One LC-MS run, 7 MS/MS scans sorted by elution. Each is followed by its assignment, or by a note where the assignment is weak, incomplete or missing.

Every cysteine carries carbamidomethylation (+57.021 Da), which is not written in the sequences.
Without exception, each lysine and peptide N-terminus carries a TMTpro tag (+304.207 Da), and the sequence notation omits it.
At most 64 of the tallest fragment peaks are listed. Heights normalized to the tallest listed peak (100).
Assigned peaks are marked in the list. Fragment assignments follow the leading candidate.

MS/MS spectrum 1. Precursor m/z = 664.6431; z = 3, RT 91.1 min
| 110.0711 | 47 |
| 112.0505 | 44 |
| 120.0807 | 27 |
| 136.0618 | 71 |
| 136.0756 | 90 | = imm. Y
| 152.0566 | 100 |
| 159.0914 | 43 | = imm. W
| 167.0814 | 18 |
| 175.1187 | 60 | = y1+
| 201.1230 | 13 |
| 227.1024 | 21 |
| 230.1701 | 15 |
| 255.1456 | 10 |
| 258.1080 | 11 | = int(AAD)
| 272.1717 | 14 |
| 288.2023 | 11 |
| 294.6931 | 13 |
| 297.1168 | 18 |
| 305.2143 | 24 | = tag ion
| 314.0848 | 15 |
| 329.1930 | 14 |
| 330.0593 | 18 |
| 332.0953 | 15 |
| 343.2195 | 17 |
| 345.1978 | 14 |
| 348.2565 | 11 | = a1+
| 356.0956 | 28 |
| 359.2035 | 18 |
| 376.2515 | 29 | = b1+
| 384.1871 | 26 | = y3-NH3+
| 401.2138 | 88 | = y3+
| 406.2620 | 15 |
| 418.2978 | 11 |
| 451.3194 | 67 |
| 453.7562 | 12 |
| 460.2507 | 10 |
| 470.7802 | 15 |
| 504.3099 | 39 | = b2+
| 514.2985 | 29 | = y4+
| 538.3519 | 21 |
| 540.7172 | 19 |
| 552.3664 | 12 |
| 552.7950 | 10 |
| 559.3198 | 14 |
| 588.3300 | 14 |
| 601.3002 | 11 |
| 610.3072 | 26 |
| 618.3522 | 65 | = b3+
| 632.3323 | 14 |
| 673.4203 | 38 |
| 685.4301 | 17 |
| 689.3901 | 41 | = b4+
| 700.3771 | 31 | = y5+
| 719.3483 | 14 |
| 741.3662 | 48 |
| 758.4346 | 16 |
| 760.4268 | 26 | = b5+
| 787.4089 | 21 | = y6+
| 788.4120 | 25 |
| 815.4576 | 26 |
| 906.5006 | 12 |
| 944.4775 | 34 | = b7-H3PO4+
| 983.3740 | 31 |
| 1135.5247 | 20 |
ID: AQNAADS[Phospho]YSWIPER, 0.90; AQNAADSY[Phospho]SWIPER, 0.10
Same sequence; the site is what is uncertain.
Modifications: phosphorylation on S7

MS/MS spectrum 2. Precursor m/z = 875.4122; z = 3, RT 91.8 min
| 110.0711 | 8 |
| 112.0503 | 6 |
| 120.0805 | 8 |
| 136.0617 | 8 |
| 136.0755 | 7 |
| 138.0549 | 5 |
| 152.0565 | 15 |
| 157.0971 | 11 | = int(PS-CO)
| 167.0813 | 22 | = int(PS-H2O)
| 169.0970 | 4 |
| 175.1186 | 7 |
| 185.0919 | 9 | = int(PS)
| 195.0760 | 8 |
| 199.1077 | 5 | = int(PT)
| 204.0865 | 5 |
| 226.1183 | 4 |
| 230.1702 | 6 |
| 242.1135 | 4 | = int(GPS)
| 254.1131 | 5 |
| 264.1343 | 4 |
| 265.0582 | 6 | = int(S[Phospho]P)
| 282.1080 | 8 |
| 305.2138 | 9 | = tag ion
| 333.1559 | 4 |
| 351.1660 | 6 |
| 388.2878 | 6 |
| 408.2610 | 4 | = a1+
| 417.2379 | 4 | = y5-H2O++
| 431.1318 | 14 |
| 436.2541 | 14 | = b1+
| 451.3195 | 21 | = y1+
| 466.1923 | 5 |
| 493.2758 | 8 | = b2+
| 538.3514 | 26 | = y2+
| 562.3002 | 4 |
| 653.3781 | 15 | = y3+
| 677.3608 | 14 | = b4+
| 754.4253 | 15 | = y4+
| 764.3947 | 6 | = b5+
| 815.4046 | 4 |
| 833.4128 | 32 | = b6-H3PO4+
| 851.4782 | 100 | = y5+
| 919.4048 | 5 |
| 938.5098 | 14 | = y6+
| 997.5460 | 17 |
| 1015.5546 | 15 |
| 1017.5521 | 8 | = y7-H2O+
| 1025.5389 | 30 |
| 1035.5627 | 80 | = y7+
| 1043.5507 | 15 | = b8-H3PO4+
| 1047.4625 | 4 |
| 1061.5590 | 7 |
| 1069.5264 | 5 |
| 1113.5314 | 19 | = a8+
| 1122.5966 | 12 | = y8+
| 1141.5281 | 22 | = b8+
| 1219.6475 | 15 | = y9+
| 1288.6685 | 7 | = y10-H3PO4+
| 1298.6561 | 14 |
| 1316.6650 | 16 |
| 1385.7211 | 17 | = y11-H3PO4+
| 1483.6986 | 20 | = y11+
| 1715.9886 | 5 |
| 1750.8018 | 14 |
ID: MGPSSS[Phospho]PIPS[Phospho]PSPSPTDSK, 0.98
Modifications: phosphorylation on S6 and phosphorylation on S10

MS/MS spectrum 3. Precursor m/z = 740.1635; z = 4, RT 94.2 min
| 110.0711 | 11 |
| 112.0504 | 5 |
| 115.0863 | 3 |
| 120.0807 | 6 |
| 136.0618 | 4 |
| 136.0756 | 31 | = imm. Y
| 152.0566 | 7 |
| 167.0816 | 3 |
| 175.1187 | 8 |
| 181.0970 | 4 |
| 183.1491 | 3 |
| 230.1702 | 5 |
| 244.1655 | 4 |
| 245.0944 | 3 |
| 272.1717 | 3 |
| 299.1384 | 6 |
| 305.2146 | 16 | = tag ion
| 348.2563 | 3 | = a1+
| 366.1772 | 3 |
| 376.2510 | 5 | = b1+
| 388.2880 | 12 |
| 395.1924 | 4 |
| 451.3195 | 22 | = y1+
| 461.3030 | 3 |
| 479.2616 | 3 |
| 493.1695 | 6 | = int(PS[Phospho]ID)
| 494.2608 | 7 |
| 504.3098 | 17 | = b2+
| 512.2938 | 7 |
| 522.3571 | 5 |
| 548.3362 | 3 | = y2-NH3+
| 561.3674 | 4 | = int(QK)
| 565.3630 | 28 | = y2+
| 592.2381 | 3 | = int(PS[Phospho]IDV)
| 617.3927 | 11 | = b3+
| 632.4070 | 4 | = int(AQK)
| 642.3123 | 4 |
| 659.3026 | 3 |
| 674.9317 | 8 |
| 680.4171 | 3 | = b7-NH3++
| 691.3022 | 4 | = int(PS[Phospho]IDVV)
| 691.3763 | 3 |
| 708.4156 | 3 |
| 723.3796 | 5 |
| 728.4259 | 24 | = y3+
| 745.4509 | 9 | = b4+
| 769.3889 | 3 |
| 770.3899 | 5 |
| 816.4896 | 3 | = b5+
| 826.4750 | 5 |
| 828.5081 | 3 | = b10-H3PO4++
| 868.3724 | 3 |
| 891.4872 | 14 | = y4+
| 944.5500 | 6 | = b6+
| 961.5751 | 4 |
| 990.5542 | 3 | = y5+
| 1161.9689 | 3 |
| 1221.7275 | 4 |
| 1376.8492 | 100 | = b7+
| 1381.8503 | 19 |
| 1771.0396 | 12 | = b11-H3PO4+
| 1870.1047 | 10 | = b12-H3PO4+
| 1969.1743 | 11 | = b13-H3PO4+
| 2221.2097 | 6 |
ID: AQIQAQKPS[Phospho]IDVVYYNK, 0.99
Modifications: phosphorylation on S9

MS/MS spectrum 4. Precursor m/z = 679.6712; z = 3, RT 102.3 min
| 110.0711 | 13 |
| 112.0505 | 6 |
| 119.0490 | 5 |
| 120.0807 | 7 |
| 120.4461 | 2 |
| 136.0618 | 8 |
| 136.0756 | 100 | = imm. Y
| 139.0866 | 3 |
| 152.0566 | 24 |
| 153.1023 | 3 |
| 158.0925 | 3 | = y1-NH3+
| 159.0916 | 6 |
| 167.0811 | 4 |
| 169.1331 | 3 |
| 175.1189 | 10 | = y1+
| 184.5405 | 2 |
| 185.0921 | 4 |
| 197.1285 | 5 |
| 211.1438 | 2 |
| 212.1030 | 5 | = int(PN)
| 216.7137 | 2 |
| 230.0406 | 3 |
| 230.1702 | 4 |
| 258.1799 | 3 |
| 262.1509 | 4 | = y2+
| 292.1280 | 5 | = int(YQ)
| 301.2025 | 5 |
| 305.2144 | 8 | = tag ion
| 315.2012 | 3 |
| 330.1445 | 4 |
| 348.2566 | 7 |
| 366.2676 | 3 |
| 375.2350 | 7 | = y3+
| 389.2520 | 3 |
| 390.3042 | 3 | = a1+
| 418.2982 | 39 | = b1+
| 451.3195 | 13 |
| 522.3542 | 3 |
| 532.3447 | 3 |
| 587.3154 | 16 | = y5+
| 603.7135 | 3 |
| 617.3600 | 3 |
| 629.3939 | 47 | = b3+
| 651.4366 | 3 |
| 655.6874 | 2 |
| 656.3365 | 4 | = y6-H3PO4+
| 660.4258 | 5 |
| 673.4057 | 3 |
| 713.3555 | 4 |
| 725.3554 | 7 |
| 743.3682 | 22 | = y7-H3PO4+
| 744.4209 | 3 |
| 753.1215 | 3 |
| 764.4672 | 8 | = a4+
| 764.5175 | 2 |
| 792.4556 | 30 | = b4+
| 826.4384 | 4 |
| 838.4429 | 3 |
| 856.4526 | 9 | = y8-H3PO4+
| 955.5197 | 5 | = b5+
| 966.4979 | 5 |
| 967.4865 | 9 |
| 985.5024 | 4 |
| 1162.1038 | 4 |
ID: LPNYYQLSS[Phospho]PDLSR, 0.90; LPNYYQLS[Phospho]SPDLSR, 0.10
Same sequence; the site is what is uncertain.
Modifications: phosphorylation on S9

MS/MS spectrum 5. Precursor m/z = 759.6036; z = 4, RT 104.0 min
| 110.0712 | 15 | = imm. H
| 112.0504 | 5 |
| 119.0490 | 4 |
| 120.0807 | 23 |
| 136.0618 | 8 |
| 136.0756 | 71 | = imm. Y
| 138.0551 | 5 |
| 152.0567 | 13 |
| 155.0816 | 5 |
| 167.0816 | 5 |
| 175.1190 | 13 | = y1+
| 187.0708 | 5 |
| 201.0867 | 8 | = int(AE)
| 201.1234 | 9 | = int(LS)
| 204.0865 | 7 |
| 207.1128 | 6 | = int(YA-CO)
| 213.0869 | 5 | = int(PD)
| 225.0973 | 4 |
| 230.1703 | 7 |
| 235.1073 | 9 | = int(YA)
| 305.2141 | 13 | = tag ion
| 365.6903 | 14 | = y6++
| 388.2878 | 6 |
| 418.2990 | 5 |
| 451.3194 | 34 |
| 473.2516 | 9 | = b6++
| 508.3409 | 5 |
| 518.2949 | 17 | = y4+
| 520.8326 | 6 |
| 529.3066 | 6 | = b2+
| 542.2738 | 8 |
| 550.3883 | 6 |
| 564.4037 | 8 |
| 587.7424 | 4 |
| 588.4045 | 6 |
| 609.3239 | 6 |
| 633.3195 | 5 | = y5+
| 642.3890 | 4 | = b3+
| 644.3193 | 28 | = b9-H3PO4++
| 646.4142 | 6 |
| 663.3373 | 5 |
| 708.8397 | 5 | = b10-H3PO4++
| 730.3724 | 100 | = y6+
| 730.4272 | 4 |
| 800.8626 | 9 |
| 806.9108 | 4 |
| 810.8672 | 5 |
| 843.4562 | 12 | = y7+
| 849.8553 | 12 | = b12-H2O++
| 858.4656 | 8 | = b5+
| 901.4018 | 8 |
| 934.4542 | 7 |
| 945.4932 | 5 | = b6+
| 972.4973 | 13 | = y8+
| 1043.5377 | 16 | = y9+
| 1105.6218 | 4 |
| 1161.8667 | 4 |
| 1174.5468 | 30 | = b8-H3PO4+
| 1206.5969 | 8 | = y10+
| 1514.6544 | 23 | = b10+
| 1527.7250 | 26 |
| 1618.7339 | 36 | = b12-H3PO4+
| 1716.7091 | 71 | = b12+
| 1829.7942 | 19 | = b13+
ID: SHLSESCS[Phospho]IESDIYAEIPDETLR, 0.98
Modifications: phosphorylation on S8

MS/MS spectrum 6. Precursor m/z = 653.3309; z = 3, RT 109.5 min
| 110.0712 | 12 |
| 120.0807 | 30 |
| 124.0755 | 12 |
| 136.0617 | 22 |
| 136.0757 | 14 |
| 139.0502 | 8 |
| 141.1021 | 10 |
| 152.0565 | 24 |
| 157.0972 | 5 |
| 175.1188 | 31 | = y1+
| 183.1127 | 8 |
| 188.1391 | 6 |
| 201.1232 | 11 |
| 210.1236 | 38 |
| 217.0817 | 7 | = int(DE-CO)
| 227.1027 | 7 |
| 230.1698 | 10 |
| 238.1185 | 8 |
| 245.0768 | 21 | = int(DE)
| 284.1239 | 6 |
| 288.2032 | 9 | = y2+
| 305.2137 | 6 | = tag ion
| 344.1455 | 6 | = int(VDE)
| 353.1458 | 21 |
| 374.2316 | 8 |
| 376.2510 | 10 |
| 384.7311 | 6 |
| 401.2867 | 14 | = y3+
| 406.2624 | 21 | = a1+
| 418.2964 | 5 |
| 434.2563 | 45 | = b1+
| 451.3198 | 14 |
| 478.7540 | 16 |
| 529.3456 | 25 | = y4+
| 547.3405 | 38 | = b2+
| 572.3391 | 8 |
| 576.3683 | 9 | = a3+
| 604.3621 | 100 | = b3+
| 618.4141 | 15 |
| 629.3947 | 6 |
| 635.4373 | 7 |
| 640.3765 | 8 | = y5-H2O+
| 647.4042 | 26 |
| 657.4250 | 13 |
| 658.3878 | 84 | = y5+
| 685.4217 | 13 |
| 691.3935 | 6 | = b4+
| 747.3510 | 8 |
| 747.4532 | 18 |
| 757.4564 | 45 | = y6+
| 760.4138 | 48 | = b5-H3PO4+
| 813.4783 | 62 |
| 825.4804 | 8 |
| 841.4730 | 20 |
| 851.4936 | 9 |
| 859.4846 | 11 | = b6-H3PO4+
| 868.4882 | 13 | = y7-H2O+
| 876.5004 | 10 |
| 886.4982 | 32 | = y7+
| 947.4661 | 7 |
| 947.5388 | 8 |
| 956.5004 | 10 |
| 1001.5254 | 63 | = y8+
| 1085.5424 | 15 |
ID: ELGSS[Phospho]VDEVEQLIR, 0.95; ELGS[Phospho]SVDEVEQLIR, 0.05
Same sequence; the site is what is uncertain.
Modifications: phosphorylation on S5

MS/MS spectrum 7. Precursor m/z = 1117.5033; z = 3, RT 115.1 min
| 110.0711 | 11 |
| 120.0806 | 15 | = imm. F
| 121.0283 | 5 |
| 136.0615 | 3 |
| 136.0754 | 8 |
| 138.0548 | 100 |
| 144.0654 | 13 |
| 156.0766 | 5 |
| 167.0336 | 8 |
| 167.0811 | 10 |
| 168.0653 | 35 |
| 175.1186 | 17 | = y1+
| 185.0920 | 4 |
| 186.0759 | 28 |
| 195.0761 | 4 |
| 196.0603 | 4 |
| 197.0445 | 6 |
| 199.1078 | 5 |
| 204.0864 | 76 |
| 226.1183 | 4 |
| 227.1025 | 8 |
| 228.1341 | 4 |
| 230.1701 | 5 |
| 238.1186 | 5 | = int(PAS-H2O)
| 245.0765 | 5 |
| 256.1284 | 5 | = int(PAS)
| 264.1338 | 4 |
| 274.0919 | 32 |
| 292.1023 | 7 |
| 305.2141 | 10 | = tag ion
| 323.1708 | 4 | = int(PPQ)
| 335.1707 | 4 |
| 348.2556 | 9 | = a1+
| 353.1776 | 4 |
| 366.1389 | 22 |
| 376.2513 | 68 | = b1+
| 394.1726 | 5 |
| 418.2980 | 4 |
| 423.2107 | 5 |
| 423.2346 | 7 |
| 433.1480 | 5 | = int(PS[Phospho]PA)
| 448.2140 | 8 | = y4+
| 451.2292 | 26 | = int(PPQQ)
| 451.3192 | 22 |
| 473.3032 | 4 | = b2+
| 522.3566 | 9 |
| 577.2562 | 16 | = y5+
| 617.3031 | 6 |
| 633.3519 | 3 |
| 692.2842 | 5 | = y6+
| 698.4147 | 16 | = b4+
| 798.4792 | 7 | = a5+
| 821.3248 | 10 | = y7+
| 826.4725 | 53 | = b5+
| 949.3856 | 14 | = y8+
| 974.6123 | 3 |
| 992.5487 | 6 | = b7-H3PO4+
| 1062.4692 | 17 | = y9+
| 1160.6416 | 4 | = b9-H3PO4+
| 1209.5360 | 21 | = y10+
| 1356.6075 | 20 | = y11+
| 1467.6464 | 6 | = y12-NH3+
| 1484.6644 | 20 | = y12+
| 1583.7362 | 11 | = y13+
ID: APPQQPS[Phospho]PASS[Phospho]PSAVQFFLQEDEGTDR, 0.60; APPQQPS[Phospho]PAS[Phospho]SPSAVQFFLQEDEGTDR, 0.15; APPQQPS[Phospho]PASSPS[Phospho]AVQFFLQEDEGTDR, 0.15
Same sequence; the site is what is uncertain.

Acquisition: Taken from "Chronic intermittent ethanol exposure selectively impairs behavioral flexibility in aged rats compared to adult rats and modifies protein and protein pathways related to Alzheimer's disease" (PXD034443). The material is from Rattus norvegicus. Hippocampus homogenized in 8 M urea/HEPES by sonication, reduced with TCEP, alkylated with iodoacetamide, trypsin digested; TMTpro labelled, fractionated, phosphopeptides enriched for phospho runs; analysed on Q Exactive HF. Experimental condition: material: hippocampus; time: young adult (8 weeks old at start); extract: phosphopeptide enrichment; tmt mix: ethanol gavage and water gavage rats; fraction: 10. The peptides come from proteins digested with trypsin. Which instrument? Q Exactive HF.